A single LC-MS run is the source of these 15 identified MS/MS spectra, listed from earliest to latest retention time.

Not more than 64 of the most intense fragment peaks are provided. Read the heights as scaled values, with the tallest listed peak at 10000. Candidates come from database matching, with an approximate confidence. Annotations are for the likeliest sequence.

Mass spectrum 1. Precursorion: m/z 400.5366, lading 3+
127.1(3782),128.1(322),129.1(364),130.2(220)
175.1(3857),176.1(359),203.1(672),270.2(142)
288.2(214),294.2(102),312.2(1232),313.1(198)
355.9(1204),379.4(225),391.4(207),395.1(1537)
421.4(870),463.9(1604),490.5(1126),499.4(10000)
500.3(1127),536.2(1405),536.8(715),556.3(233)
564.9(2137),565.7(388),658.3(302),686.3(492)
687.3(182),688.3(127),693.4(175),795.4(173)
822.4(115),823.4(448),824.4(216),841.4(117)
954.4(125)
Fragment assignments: 175.1 is y1+, 203.1 is b2+, 312.2 is y2+, 355.9 is y5++, 463.9 is y7++, 499.4 is y8++, 564.9 is y9++
Best candidate: AMASELREHR [99%]
Matched intensity: 56%; Protein's organism: Mus musculus; Order not shown by the fragments: S4-E5, L6-E8

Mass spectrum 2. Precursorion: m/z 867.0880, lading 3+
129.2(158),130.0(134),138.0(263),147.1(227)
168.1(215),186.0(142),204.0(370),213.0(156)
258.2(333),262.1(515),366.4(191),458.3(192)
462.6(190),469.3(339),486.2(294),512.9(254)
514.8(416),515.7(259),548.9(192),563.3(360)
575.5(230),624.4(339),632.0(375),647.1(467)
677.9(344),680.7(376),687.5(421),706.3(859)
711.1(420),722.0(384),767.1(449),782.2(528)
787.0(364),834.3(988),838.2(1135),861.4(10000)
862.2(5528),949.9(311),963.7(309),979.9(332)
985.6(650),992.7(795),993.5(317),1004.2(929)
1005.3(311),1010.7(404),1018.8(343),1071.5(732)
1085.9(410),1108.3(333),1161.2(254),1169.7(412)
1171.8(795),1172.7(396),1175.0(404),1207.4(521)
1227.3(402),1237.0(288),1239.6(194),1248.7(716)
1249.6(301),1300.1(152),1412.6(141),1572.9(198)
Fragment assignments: 147.1 is y1+, 258.2 is b2+, 262.1 is y2+, 486.2 is b5-NH3+, 514.8 is y9++, 563.3 is y5+, 722.0 is b14++, 861.4 is precursor-H2O+++, 992.7 is y18++, 1169.7 is b22++, 1171.8 is y22++
Best candidate: QESSALGSKEEQAPEPRPDTTVDK [90%]
Matched intensity: 37%; Protein's organism: Mus musculus; Order not shown by the fragments: Q1-E2, S3-L6, G7-P14, P16-D19, T20-V22

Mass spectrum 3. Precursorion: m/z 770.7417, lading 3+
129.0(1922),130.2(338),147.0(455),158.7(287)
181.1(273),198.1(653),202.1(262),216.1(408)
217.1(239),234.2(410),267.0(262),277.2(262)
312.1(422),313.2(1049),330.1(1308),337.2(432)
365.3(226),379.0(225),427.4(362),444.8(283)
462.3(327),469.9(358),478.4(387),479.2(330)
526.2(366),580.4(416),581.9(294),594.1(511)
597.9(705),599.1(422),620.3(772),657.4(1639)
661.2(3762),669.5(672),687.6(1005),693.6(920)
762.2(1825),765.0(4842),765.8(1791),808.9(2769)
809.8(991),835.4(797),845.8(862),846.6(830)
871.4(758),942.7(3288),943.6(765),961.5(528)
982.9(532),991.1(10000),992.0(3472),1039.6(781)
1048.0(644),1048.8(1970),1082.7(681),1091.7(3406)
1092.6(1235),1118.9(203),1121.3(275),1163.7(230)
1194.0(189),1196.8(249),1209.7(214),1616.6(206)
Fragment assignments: 129.0 is y1-H2O+, 147.0 is y1+, 198.1 is b2-H2O+, 234.2 is y2+, 312.1 is b3-H2O+, 313.2 is b3-NH3+, 330.1 is b3+, 427.4 is b4+, 478.4 is y14+++, 620.3 is y6+, 661.2 is y20+++, 765.0 is precursor-H2O+++, 808.9 is y16++, 845.8 is b17++, 942.7 is y19++, 991.1 is y20++, 1048.0 is y21++, 1091.7 is y22++, 1196.8 is b13+
Best candidate: KSNPPGIPSSGSSRLPQPSTTSK [90%]
Matched intensity: 56%; Protein's organism: Mus musculus; Order not shown by the fragments: P5-I7, P8-S9, S10-S13, R14-Q17, P18-T21

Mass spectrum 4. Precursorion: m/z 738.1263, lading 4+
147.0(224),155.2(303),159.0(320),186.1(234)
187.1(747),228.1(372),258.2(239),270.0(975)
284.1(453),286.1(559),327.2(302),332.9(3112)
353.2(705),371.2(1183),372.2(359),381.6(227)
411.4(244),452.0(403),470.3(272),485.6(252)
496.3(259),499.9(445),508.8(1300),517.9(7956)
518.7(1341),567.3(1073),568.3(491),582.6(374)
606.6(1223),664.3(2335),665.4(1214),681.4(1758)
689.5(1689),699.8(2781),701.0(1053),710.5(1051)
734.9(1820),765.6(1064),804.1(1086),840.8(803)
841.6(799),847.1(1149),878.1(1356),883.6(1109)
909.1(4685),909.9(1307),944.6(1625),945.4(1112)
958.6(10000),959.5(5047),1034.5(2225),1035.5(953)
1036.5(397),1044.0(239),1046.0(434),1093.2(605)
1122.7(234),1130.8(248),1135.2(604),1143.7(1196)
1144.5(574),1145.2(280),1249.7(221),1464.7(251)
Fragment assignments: 187.1 is y3++, 270.0 is b5++, 284.1 is y5++, 332.9 is y6++, 353.2 is b3+, 470.3 is y4+, 517.9 is y10++, 567.3 is y5+, 568.3 is y5+ M+1, 606.6 is b18+++, 664.3 is y6+, 665.4 is y6+ M+1, 765.6 is y7+, 909.1 is b18++, 958.6 is b19++, 1034.5 is y10+, 1093.2 is b22++, 1143.7 is b23++
Best candidate: TNHVSKEEAGVPRGEGPAVPGDTPPPTPR [90%]
Matched intensity: 51%; Protein's organism: Mus musculus; Order not shown by the fragments: T1-H3, V4-S5, K6-A18, P20-D22, T27-R29

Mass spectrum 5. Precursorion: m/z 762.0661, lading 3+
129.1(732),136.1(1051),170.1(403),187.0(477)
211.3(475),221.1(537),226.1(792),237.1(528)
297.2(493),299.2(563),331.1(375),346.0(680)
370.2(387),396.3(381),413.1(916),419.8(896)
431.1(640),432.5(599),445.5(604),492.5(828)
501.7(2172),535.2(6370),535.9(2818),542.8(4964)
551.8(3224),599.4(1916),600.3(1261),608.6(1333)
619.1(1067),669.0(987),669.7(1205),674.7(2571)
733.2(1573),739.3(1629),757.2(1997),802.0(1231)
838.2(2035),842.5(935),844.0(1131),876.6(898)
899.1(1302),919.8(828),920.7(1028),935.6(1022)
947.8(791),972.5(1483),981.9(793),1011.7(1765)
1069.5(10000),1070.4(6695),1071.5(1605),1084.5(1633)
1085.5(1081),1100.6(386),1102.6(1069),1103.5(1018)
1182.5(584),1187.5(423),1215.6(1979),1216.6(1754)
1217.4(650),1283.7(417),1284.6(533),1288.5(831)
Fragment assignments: 129.1 is y1-H2O+, 136.1 is Y immonium, 370.2 is b7++, 413.1 is b4+, 419.8 is b8++, 501.7 is b9++, 535.2 is y9++, 542.8 is b10-H2O++, 551.8 is b10++, 599.4 is b11-H2O++, 608.6 is b11++, 739.3 is b7+, 838.2 is b8+, 972.5 is y8+, 1069.5 is y9+, 1070.4 is y9+ M+1, 1084.5 is b10-H2O+, 1085.5 is b10-H2O+ M+1, 1102.6 is b10+, 1182.5 is y10+, 1215.6 is b11+, 1216.6 is b11+ M+1, 1283.7 is y11+
Best candidate: GRAQTPQVYTIPPPREQMSK [90%]
Matched intensity: 58%; Order not shown by the fragments: G1-Q4, T5-Q7, P13-K20

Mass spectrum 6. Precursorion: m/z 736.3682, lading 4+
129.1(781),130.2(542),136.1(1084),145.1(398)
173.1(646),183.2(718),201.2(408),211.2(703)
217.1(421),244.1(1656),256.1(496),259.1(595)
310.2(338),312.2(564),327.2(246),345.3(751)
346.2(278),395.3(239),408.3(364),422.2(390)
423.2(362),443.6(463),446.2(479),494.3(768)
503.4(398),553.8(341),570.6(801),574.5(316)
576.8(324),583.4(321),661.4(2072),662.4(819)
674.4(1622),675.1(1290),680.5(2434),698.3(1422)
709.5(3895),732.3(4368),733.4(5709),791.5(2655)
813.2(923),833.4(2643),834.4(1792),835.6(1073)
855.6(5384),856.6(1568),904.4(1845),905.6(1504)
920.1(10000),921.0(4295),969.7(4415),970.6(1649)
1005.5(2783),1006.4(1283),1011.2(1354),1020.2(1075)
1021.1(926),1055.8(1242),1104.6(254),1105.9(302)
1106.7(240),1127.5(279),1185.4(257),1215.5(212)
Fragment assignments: 129.1 is y1-H2O+, 136.1 is Y immonium, 173.1 is y3++, 201.2 is b4++, 244.1 is y2+, 327.2 is y3-H2O+, 345.3 is y3+, 446.2 is y4+, 570.6 is b15+++, 661.4 is y6+, 662.4 is y6+ M+1, 709.5 is b13++, 732.3 is y7+, 813.2 is y15++, 833.4 is y8+, 834.4 is y8+ M+1, 855.6 is b15++, 904.4 is y9+, 920.1 is b16++, 969.7 is b17++, 1005.5 is y10+, 1006.4 is y10+ M+1, 1020.2 is b18++, 1055.8 is b19++, 1104.6 is y11+, 1215.5 is y12-H2O+
Best candidate: KANSFQQVRSDGVYEEVTATASQTTPK [99%]
Matched intensity: 58%; Protein's organism: Mus musculus; Order not shown by the fragments: K1-S4, F5-G12, Y14-E15, S22-Q23, P26-K27

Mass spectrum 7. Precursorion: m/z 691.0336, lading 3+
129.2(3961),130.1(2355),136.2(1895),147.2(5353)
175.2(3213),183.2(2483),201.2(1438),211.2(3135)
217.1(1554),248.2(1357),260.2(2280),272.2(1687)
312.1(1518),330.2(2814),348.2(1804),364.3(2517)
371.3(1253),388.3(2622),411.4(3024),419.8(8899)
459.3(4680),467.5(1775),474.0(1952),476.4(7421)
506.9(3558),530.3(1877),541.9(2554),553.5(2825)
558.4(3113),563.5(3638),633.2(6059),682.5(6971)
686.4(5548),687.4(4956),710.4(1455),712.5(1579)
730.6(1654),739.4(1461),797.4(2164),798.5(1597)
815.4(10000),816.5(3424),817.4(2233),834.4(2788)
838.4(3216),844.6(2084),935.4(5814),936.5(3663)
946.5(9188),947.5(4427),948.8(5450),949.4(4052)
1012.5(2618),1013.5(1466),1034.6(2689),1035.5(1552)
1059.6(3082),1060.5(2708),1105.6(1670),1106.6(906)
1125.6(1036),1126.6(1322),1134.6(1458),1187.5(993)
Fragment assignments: 129.2 is y1-H2O+, 147.2 is y1+, 175.2 is b2+, 260.2 is y2+, 371.3 is y3-NH3+, 388.3 is y3+, 459.3 is y4+, 474.0 is y8++, 506.9 is b11++, 530.3 is y9++, 553.5 is y15+++, 558.4 is y5+, 563.5 is b12++, 633.2 is y18+++, 686.4 is y6+, 797.4 is y7-H2O+, 815.4 is y7+, 816.5 is y7+ M+1, 946.5 is y8+, 947.5 is y8+ M+1, 948.8 is y18++, 1012.5 is b11+, 1013.5 is b11+ M+1, 1059.6 is y9+, 1125.6 is b12+
Best candidate: SSPAAKSPSAQLMEQVAQLK [99%]
Matched intensity: 47%; Protein's organism: Mus musculus; Order not shown by the fragments: P3-A5, K6-Q11

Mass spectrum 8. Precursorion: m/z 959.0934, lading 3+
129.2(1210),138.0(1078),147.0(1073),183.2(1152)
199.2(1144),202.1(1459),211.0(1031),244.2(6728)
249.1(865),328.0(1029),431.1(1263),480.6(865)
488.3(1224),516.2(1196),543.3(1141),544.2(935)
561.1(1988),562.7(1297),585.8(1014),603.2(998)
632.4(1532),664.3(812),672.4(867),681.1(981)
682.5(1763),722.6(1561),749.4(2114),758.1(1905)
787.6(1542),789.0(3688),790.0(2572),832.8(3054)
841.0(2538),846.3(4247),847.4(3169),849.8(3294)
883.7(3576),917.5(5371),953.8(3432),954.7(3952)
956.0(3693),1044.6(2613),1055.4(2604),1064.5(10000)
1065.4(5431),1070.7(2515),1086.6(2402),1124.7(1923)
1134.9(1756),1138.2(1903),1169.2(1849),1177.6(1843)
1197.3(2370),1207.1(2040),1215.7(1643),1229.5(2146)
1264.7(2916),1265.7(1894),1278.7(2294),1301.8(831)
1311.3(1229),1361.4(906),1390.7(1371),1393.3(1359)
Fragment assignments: 129.2 is y1-H2O+, 147.0 is y1+, 244.2 is y2+, 543.3 is b6-H2O+, 544.2 is y5+, 561.1 is b6+, 749.4 is b16++, 841.0 is b18-H2O++, 846.3 is y8+, 849.8 is b18++, 917.5 is y9+, 1064.5 is y10+, 1065.4 is y10+ M+1, 1177.6 is y11+, 1264.7 is y12+, 1265.7 is y12+ M+1
Best candidate: SGSDDVTNAGYSAANSNSIFANSTNADPK [90%]
Matched intensity: 38%; Protein's organism: Mus musculus; Order not shown by the fragments: S1-V6, T7-S16, N22-T24, N25-D27

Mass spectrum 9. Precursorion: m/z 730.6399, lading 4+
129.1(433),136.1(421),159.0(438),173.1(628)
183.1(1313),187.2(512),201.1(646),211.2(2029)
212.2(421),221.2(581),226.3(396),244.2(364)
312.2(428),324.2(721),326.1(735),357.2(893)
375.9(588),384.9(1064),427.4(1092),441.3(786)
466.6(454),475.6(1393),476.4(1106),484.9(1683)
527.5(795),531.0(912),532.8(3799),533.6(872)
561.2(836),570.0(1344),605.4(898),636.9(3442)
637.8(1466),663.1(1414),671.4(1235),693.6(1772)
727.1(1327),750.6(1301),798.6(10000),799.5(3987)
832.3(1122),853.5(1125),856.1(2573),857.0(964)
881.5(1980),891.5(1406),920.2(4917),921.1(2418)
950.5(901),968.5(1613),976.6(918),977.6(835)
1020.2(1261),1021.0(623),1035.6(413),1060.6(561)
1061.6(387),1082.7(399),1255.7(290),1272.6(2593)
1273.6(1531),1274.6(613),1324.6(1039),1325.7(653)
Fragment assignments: 129.1 is y1-H2O+, 384.9 is b7++, 427.4 is a4+, 441.3 is b8++, 484.9 is b9++, 531.0 is y10++, 532.8 is y15+++, 570.0 is b11++, 605.4 is b12++, 636.9 is y12++, 663.1 is b13++, 671.4 is b6+, 693.6 is y13++, 798.6 is y15++, 853.5 is a8+, 856.1 is y16++, 881.5 is b8+, 891.5 is y17++, 920.2 is y18++, 950.5 is b9-H2O+ or b19-NH3++, 968.5 is b9+, 976.6 is y19++, 1020.2 is y20++, 1060.6 is y10+, 1061.6 is y10+ M+1, 1272.6 is y12+, 1273.6 is y12+ M+1, 1324.6 is b13+, 1325.7 is b13+ M+1
Best candidate: LGRQESPLSLGADPLLPDGVQRPMASSK [90%]
Matched intensity: 62%; Protein's organism: Mus musculus; Order not shown by the fragments: L1-S6, P14-L15, P17-D18, G19-K28

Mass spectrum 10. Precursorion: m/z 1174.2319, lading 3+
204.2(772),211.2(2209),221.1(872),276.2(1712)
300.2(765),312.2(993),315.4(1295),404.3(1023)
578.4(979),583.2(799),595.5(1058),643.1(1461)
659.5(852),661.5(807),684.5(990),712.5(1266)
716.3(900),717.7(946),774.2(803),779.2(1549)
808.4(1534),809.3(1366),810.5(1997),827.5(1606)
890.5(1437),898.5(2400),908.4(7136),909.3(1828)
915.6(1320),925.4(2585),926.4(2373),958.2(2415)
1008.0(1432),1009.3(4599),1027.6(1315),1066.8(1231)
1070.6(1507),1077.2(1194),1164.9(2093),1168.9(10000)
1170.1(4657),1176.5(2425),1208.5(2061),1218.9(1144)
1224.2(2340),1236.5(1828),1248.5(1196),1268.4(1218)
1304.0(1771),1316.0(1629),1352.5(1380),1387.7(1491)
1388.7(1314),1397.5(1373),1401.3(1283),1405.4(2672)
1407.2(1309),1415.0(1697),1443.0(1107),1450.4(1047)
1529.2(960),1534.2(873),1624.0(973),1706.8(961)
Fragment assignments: 276.2 is y2+, 404.3 is y3+, 712.5 is b6+, 716.3 is y6+, 779.2 is y13++, 898.5 is b8+, 908.4 is y15++, 1009.3 is y17++, 1066.8 is y18++, 1268.4 is y22++, 1405.4 is y25++, 1443.0 is y12+, 1706.8 is b16+
Best candidate: RDIVLDVSSTSSEDSDEENEELNKLQALQEK [90%]
Matched intensity: 25%; Protein's organism: Mus musculus; Order not shown by the fragments: R1-D6, V7-S8, T10-E13, S15-D16, E20-L25, Q26-L28, E30-K31

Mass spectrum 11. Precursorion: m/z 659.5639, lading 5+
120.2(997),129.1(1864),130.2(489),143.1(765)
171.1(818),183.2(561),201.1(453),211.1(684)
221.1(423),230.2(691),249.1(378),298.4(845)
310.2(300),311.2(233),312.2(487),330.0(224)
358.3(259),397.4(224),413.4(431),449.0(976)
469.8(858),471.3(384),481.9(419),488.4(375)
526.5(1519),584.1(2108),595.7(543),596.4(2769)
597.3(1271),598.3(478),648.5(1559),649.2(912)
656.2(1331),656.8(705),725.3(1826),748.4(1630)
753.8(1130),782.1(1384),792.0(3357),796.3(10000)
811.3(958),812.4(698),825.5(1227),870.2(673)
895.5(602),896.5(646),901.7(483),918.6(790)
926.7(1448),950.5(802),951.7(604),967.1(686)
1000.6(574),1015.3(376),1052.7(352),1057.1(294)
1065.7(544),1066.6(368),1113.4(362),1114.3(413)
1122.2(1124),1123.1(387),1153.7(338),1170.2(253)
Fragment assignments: 120.2 is F immonium, 129.1 is y1-H2O+, 143.1 is a2+, 171.1 is b2+, 397.4 is b4+, 413.4 is y7++, 469.8 is y8++, 526.5 is y9++, 584.1 is y10++, 596.4 is y5+, 597.3 is y5+ M+1, 648.5 is y11++, 656.2 is precursor-H2O^5, 748.4 is y19+++ or b19+++, 825.5 is y7+, 926.7 is b16++, 950.5 is y16++, 1052.7 is b9+, 1153.7 is b10+
Best candidate: IGILHENFQTLKVEDNFEDIITKPPVRK [90%]
Matched intensity: 36%; Protein's organism: Mus musculus; Order not shown by the fragments: I1-G2, H5-Q9, L11-K12, V13-N16, T22-K23, P24-K28

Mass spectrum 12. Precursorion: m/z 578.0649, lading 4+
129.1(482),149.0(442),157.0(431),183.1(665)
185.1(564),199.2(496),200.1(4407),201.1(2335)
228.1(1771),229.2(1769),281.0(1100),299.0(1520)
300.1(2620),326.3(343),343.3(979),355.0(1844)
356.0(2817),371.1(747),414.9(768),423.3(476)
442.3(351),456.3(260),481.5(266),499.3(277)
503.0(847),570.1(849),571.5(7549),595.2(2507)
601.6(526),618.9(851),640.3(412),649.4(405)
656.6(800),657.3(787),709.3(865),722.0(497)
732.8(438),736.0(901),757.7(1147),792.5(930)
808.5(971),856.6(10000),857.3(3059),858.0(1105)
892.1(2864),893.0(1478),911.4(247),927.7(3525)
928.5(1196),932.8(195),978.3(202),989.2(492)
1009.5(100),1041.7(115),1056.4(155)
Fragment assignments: 129.1 is y1-H2O+, 200.1 is a2+ or y2-H2O+, 228.1 is b2+, 343.3 is b3+, 371.1 is y4-NH3+, 456.3 is b4+, 571.5 is y15+++, 595.2 is y16+++, 618.9 is y17+++, 656.6 is y18+++, 657.3 is y11++, 757.7 is y13++, 856.6 is y15++, 892.1 is y16++, 927.7 is y17++
Best candidate: NLDLAAPTAEEAQRWVRGLAK [99%]
Matched intensity: 52%; Protein's organism: Mus musculus; Order not shown by the fragments: N1-L2, P7-T8, A9-E10, E11-K21

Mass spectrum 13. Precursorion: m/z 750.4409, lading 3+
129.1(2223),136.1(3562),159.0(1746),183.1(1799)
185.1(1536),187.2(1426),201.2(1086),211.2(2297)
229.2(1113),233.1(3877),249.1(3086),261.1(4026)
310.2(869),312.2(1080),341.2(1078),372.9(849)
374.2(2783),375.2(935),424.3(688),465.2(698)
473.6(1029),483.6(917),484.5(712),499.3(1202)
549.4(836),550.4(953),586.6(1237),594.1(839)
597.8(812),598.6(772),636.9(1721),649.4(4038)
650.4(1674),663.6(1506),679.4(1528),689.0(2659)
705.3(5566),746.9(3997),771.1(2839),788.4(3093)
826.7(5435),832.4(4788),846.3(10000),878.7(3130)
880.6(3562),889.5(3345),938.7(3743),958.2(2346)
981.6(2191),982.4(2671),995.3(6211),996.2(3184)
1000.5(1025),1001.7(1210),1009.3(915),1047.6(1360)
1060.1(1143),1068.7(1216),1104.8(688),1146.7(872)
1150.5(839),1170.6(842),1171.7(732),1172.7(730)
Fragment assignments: 129.1 is y1-H2O+, 136.1 is Y immonium, 233.1 is a2+, 261.1 is b2+, 310.2 is y2+, 374.2 is b3+, 375.2 is b3+ M+1, 424.3 is y3+, 550.4 is b9++ or y14+++, 649.4 is y5+, 650.4 is y5+ M+1, 938.7 is y16++, 995.3 is y17++, 1068.7 is y18++, 1150.5 is y10+, 1170.6 is b10+, 1171.7 is b10+ M+1
Best candidate: LFLVQLQEKALFAVPKNYK [98%]
Matched intensity: 29%; Protein's organism: Mus musculus; Order not shown by the fragments: V4-K9, L11-V14, P15-K16, Y18-K19

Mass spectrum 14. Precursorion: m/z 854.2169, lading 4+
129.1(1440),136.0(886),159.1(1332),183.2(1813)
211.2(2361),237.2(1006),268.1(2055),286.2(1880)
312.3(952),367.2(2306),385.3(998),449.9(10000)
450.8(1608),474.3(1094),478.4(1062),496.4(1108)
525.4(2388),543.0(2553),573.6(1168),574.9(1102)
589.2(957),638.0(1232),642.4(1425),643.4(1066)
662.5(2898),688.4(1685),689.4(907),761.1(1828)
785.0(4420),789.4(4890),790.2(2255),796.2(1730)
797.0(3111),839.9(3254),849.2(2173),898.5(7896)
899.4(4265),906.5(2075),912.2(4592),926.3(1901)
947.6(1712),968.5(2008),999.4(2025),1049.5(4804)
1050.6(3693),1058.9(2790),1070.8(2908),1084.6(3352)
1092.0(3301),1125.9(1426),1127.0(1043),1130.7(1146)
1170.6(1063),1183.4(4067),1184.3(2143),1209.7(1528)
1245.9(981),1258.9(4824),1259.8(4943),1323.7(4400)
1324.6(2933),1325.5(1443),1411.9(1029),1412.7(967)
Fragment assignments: 129.1 is b2++, 286.2 is y2-H2O+, 385.3 is y3-H2O+, 449.9 is y8++, 474.3 is y4+, 525.4 is b9++, 589.2 is y5+, 638.0 is b11++, 688.4 is y6+, 689.4 is y6+ M+1, 761.1 is b13++, 789.4 is y22+++, 839.9 is b23+++, 898.5 is y8+, 899.4 is y8+ M+1, 912.2 is y17++, 947.6 is y18++, 1049.5 is b9+, 1070.8 is y20++, 1183.4 is y22++, 1258.9 is b23++, 1411.9 is y13+, 1412.7 is y13+ M+1
Best candidate: KKPIQEPEVPQMDAPSVKPIFGVPLVDAVER [90%]
Matched intensity: 45%; Protein's organism: Mus musculus; Order not shown by the fragments: P3-V9, P10-Q11, M12-D13, P15-K18, P19-V23, P24-L25, A28-R31

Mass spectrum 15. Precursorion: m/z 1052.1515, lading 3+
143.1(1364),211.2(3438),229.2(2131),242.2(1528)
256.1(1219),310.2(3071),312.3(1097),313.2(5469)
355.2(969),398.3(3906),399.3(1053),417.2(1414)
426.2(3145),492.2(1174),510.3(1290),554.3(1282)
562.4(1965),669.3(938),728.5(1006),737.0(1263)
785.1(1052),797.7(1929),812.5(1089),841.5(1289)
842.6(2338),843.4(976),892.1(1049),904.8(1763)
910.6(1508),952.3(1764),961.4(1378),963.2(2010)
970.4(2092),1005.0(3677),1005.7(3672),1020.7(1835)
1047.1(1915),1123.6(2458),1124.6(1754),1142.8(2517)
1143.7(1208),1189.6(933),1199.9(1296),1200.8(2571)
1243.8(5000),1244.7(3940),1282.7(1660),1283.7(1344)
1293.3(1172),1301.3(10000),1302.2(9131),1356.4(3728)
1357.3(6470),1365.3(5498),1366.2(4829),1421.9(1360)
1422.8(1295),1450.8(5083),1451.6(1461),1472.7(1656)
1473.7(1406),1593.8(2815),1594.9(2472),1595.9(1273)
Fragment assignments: 143.1 is b2+, 256.1 is b3+, 312.3 is y5++, 313.2 is b4+, 398.3 is a5+, 426.2 is b5+, 554.3 is b6+, 669.3 is b7+, 728.5 is y12++ or a8+, 785.1 is y13++ or b16-H2O++, 841.5 is y7+, 842.6 is y14++, 892.1 is y15++, 910.6 is y24+++, 963.2 is y17++, 970.4 is y8+, 1005.0 is y27+++, 1020.7 is y18++, 1142.8 is y20++, 1199.9 is y21++, 1243.8 is y22++, 1301.3 is y23++, 1365.3 is y24++, 1421.9 is y25++
Best candidate: AALGLQDSDDEDAAVDIDEQIESMFNSKK [99%]
Matched intensity: 40%; Protein's organism: Mus musculus; Order not shown by the fragments: D10-E11, D16-I21, S23-M24, F25-K29

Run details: The sample is from Mus musculus. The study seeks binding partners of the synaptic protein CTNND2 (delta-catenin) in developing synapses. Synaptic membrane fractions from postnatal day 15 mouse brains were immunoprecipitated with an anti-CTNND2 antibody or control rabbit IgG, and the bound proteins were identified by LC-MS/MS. Sample details: strain: Swiss; material: brain synaptic membrane fraction; time: postnatal day 15. Digestion of the proteins employed trypsin. The mass spectrometer used was Orbitrap Fusion, with HCD as the fragmentation method. The fragment scans are low resolution (about ±0.5 m/z).